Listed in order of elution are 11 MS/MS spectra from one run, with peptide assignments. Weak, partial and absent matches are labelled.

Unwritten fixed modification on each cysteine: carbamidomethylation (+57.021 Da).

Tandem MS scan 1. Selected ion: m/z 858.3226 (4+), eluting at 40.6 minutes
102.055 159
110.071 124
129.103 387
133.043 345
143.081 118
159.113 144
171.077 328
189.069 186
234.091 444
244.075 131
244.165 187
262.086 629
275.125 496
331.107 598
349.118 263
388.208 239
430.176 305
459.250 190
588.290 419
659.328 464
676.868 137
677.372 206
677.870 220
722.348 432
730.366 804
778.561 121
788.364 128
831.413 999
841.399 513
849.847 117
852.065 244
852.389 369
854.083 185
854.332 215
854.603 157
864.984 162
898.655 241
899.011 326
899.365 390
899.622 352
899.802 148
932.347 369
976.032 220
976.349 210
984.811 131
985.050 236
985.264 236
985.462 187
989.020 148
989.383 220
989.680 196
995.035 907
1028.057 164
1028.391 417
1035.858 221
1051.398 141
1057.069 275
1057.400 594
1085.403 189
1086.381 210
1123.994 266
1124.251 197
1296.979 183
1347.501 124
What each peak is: y(2)+ +PK = 244.165, y(17)++ = 1035.858, y(18)++ +V = 1085.403, y(23)++ = 1296.979, y(23)+++ = 864.984, y(24)++ +T = 1347.501, y(24)+++ = 898.655, y(25)+++ +T = 932.347, y(26)+++ +M = 976.032, y(27)+++ +G = 995.035, y(28)+++ +V = 1028.057, y(29)+++ +S = 1057.069, b(2)+ +CT = 262.086, b(3)+ +S = 349.118, y(1)-H2O+ = 129.103, b(2)-H2O+ = 244.075, b(3)-H2O+ = 331.107, b(4)-H2O+ = 430.176, a(1)+ = 133.043, a(2)+ = 234.091, imm. E = 102.055, imm. H = 110.071, y(28)+++ M+1 = 1028.391, y(29)+++ M+1 = 1057.400
Assignment: CTSVGMTTGGGN[Deamidated]HVTCSCGEHCGCNPCSCPK, probability 65%; or CTSVGMTTGGGNHVTCSCGEHCGCNPCSCPK via the M+1 peak, probability 15%
The extra dalton could be deamidation or an isotope peak.
Measured neutral mass: 3429.261 Da

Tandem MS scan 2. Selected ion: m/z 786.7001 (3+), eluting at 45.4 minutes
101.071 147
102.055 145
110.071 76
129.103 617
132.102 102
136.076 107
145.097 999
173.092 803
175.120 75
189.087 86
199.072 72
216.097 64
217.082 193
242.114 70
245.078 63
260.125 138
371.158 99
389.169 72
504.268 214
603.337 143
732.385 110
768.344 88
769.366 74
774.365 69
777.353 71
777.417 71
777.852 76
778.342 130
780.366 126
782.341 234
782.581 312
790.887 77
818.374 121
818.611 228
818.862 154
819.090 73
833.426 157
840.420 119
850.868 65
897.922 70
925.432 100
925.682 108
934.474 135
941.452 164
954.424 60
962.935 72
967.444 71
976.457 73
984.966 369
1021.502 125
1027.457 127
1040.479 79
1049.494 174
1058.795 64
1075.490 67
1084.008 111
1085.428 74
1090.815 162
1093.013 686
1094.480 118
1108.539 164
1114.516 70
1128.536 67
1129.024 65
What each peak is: y(1)+ +L = 132.102, y(4)+ +KDE = 504.268, y(5)+ +V = 603.337, y(6)+ +E = 732.385, y(7)+ +T = 833.426, y(8)+ +T = 934.474, y(9)+ +S = 1021.502, y(10)+ +S = 1108.539, y(14)++ = 790.887, y(15)++ +V = 840.420, y(17)++ +SD = 941.452, y(18)++ +S = 984.966, y(19)++ +E = 1049.494, y(20)++ +S = 1093.013, b(2)+ +TA = 173.092, b(3)+ +S = 260.125, b(4)+ +E = 389.169, y(18)-NH3++ = 976.457, y(20)-H2O++ = 1084.008, b(3)-H2O+ = 242.114, b(4)-H2O+ = 371.158, a(2)+ = 145.097, p-H2O+++ = 780.366, internal-ST = 189.087, internal-SE-H2O = 199.072, internal-SQ = 216.097, internal-SE = 217.082, internal-DE = 245.078, imm. Q = 101.071, imm. E = 102.055
Assignment: TASESSDVKESQSSTTEVKDEL via the M+1 peak, probability 90%
Chemical formula: C94H157N25O45
Measured neutral mass: 2357.078 Da (M+1 peak)

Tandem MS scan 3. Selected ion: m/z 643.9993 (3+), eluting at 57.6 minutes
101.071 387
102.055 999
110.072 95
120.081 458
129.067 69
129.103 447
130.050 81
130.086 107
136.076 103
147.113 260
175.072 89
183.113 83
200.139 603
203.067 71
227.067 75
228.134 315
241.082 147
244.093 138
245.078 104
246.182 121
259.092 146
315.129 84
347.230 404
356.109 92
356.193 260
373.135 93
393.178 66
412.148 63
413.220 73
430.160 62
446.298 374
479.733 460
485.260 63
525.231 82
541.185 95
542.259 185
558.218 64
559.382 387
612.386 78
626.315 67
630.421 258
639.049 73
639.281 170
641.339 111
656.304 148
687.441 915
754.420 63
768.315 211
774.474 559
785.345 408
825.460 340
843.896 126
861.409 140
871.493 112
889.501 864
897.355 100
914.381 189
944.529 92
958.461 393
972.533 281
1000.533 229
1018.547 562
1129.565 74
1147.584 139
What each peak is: y(8)+ = 861.409, y(9)+ +P = 958.461, y(9)++ = 479.733, b(5)+ = 641.339, b(6)+ +L = 754.420, b(7)+ +A = 825.460, b(8)+ +F = 972.533, a(8)+ = 944.529, imm. Q = 101.071, imm. E = 102.055, imm. F = 120.081
Assignment: RQVQELAFPGSAQDVER, probability 65%
Measured neutral mass: 1928.976 Da

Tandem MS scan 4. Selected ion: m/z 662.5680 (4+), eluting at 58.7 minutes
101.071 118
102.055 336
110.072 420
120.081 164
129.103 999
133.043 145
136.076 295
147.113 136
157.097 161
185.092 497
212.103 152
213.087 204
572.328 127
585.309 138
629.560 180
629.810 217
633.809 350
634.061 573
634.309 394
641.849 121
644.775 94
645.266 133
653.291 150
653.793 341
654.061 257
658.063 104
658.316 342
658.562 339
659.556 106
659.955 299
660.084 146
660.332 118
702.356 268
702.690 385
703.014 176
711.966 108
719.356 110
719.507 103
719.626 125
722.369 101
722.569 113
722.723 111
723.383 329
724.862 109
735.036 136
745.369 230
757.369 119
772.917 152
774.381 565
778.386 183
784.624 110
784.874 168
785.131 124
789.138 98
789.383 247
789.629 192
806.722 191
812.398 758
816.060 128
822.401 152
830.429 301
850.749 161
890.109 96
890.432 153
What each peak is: y(1)+ +K = 147.113, y(10)++ = 585.309, y(11)++ +L = 641.849, y(12)++ +Y = 723.383, y(13)++ +V = 772.917, y(14)++ +D = 830.429, b(2)+ +DP = 213.087, y(1)-H2O+ = 129.103, a(2)+ = 185.092, p-NH3++++ = 658.063, imm. E = 102.055, imm. H = 110.072, imm. F = 120.081, imm. Y = 136.076, p-NH3++++ M+1 = 658.316, p-NH3++++ M+2 = 658.562
Assignment: DPNSESRSNDVYLPRDEAFGHLK via the M+1 peak, probability 35%; or DPNSESRSN[Deamidated]DVYLPRDEAFGHLK, probability 25%; or DPN[Deamidated]SESRSNDVYLPRDEAFGHLK, probability 25%
Measured neutral mass: 2646.243 Da (M+1 peak)

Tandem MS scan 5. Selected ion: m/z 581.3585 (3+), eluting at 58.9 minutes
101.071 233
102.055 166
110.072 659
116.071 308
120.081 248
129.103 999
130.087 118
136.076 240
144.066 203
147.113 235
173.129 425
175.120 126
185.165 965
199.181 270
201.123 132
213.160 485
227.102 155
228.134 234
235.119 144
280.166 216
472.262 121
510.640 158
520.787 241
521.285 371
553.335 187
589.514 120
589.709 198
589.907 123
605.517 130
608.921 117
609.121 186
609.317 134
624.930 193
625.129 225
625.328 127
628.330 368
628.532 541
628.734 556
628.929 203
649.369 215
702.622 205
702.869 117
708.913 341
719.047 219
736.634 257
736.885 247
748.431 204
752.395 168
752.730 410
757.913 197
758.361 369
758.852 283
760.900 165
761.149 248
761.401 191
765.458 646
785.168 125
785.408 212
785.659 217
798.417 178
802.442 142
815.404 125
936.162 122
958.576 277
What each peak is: y(1)+ +K = 147.113, y(5)+ = 649.369, y(6)+ +V = 748.431, y(8)+ +PL = 958.576, y(12)++ = 708.913, y(13)++ +L = 765.458, y(13)+++ = 510.640, b(2)+ +LV = 213.160, y(1)-H2O+ = 129.103, y(1)-NH3+ = 130.087, a(2)+ = 185.165, imm. Q = 101.071, imm. F = 120.081
Assignment: LVLSKN[Deamidated]KPLVVQFQK, probability 80%
Measured neutral mass: 1741.054 Da

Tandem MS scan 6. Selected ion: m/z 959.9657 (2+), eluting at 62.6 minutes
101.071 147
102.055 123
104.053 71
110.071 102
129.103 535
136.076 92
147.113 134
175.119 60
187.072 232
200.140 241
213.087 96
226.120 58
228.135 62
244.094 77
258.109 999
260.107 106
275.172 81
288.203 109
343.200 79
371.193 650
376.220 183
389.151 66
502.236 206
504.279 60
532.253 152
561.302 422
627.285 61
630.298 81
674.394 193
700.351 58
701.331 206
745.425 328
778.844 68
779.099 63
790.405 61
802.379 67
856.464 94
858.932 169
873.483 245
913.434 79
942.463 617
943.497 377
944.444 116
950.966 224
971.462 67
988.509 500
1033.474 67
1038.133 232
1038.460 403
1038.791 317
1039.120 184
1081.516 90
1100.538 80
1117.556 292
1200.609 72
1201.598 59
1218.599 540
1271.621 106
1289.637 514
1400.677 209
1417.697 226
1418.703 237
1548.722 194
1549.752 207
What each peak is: y(1)+ +K = 147.113, y(2)+ +Q = 275.172, y(3)+ +T = 376.220, y(4)+ +Q = 504.279, y(5)+ +G = 561.302, y(7)+ +AL = 745.425, y(8)+ +Q = 873.483, y(9)+ +N[Deamidated] = 988.509, y(10)+ +E = 1117.556, y(11)+ +T = 1218.599, y(12)+ +A = 1289.637, y(13)+ +Q = 1417.697, y(14)+ +M = 1548.722, b(2)+ +DA = 187.072, b(3)+ +A = 258.109, b(4)+ +L = 371.193, b(5)+ +M = 502.236, b(6)+ +Q = 630.298, b(7)+ +A = 701.331, b(8)+ +T = 802.379, y(1)-H2O+ = 129.103, y(12)-H2O+ = 1271.621, y(13)-NH3+ = 1400.677, y(13)-H2O++ = 700.351, a(4)+ = 343.200, p-H2O++ = 950.966, internal-N[Deamidated]Q = 244.094, internal-MQ = 260.107, imm. Q = 101.071, imm. E = 102.055, imm. M = 104.053, y(13)+ M+1 = 1418.703
Assignment: DAALMQATEN[Deamidated]QALGQTQK, probability 98%
Chemical formula: C78H131N23O31S
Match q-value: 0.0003
Measured neutral mass: 1917.917 Da

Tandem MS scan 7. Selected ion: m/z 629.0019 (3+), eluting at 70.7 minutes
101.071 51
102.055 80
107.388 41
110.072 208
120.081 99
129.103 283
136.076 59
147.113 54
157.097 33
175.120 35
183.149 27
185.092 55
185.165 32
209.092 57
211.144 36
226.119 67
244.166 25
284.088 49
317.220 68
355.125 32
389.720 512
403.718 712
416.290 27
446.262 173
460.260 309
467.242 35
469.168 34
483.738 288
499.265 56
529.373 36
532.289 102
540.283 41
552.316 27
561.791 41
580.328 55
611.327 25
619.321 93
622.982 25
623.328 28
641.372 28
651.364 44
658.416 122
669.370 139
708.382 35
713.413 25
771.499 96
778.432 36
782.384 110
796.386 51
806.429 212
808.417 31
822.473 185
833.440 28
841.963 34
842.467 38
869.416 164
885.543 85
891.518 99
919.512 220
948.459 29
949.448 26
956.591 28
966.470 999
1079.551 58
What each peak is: -
Assignment: none found
Measured neutral mass: 1883.984 Da

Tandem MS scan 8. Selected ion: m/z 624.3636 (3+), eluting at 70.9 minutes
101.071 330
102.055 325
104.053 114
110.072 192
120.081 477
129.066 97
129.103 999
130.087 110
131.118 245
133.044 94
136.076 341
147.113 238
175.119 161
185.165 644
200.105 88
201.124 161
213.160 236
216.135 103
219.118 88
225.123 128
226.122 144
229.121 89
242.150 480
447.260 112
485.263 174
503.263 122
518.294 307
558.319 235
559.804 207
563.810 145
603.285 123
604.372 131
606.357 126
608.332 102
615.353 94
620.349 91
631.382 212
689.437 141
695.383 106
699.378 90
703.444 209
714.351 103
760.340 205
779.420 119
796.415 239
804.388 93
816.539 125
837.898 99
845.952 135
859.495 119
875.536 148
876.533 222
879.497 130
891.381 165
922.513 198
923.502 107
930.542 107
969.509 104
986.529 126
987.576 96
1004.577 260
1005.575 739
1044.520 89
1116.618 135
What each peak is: y(1)+ +K = 147.113, y(5)+ = 447.260, y(6)+ +A = 518.294, y(7)+ +L = 631.382, y(9)+ +DI = 859.495, y(10)+ +A = 930.542, b(2)+ +LD = 229.121, b(6)+ = 699.378, b(10)++ = 563.810, b(11)++ +I = 620.349, y(1)-H2O+ = 129.103, y(1)-NH3+ = 130.087, b(8)-NH3+ = 923.502, a(2)+ = 201.124, imm. Q = 101.071
Assignment: LDQDKVKLADILAGATAK via the M+1 peak, probability 99%
Chemical formula: C82H144N22O27
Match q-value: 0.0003
Measured neutral mass: 1870.069 Da (M+1 peak)

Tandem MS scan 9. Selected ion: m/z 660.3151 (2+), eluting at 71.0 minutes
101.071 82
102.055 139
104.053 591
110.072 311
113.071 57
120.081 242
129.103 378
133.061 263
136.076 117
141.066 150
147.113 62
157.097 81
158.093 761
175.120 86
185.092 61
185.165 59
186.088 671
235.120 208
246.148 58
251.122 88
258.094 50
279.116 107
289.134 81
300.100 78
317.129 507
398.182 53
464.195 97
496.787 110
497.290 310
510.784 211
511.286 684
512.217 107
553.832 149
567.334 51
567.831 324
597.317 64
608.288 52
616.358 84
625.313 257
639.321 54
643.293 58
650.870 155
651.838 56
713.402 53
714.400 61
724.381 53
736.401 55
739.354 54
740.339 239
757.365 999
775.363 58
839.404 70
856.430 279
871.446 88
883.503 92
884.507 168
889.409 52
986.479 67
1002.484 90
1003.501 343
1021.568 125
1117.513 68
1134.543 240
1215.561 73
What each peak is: y(1)+ +N = 133.061, y(2)+ +L = 246.148, y(6)+ = 757.365, y(7)+ +V = 856.430, y(8)+ +F = 1003.501, y(9)+ +M = 1134.543, b(2)+ +NA = 186.088, b(3)+ +M = 317.129, b(4)+ +F = 464.195, y(6)-NH3+ = 740.339, y(7)-NH3+ = 839.404, y(8)-NH3+ = 986.479, y(9)-NH3+ = 1117.513, b(3)-NH3+ = 300.100, b(6)-NH3+ = 643.293, a(2)+ = 158.093, a(3)+ = 289.134, internal-PH = 235.120, internal-MF-CO = 251.122, internal-MF = 279.116, internal-PHY = 398.182, internal-PHYNL = 625.313, imm. M = 104.053, imm. H = 110.072, imm. F = 120.081, imm. Y = 136.076
Assignment: NAMFVPHYNLN, probability 99%
Chemical formula: C60H86N16O16S
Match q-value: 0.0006
Measured neutral mass: 1318.616 Da
Peptide ends: one end was not made by the enzyme

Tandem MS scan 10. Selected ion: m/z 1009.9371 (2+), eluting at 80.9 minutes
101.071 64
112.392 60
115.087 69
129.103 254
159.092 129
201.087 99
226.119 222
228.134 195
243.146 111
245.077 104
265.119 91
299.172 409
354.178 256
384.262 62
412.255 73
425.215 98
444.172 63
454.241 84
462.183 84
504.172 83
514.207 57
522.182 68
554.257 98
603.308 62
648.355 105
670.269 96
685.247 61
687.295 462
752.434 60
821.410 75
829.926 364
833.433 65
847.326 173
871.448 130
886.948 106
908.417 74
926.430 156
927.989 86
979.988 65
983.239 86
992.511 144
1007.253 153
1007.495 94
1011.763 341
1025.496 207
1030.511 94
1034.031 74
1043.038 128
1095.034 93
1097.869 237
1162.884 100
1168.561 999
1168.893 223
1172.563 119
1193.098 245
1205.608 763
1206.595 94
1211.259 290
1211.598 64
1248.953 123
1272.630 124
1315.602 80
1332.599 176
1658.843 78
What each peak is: y(4)+ = 462.183, y(6)+ +PQ = 687.295, y(7)+ +C = 847.326, b(4)+ = 522.182, b(5)+ +Y = 685.247, b(7)+ +KL = 926.430, b(8)+ +V = 1025.496, b(9)+ +F = 1172.563, b(10)+ +C = 1332.599, y(2)-H2O+ = 245.077, y(4)-H2O+ = 444.172, y(6)-NH3+ = 670.269, b(4)-H2O+ = 504.172, b(7)-H2O+ = 908.417, a(2)+ = 265.119, internal-PQQ = 354.178, internal-PQQA = 425.215, internal-CPQQ = 514.207, internal-PQQAE = 554.257, imm. Q = 101.071
Assignment: EYNDYKLVFCPQQAED, probability 90%
Chemical formula: C89H127N21O31S
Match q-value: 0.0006
Measured neutral mass: 2017.860 Da
Peptide ends: one end was not made by the enzyme

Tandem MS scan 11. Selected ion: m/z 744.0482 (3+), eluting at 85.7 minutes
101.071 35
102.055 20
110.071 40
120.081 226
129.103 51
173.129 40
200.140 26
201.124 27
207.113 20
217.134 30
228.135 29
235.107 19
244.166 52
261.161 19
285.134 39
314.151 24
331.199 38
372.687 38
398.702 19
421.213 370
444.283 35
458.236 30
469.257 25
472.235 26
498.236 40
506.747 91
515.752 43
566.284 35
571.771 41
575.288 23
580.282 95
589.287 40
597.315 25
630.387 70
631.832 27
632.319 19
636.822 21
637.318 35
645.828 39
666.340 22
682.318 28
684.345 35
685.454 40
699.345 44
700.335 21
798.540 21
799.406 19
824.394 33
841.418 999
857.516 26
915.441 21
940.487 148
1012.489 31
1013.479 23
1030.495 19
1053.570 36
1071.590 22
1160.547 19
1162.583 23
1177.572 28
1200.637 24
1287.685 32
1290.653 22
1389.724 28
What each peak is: y(6)++ = 372.687, y(7)+ +P = 841.418, y(7)++ = 421.213, y(8)+ +V = 940.487, y(9)+ +L = 1053.570, y(10)+ +F = 1200.637, y(11)+ +S = 1287.685, b(2)+ +QV = 228.135, b(6)+ = 699.345, b(7)++ +P = 398.702, b(8)++ +F = 472.235, b(9)+ +S = 1030.495, b(9)++ = 515.752, b(10)+ +F = 1177.572, b(10)++ = 589.287, b(11)+ +L = 1290.653, b(11)++ = 645.828, b(12)+ +V = 1389.724, y(7)-NH3+ = 824.394, b(6)-NH3+ = 682.318, b(9)-H2O+ = 1012.489, b(9)-NH3+ = 1013.479, b(9)-H2O++ = 506.747, b(10)-NH3+ = 1160.547, b(10)-H2O++ = 580.282, b(11)-H2O++ = 636.822, b(11)-NH3++ = 637.318, a(1)+ = 101.071, a(2)+ = 200.140, internal-FS-CO = 207.113, internal-FS = 235.107, internal-FL = 261.161, imm. E = 102.055, imm. F = 120.081
Assignment: QVKN[Deamidated]NNPFSFLVPPQESQR, probability 35%; or QVKNNN[Deamidated]PFSFLVPPQESQR, probability 35%; or QVKNN[Deamidated]NPFSFLVPPQESQR, probability 30%
The site of the modification is ambiguous.
Measured neutral mass: 2229.123 Da

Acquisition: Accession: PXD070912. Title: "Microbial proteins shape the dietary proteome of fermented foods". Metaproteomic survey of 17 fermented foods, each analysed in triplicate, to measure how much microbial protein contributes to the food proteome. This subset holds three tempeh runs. Sample details: material: tempeh; extract: SDS lysate, S-Trap tryptic peptides. Proteins were subjected to digestion with trypsin. Fragment spectra were generated by HCD and measured on Orbitrap Exploris 480.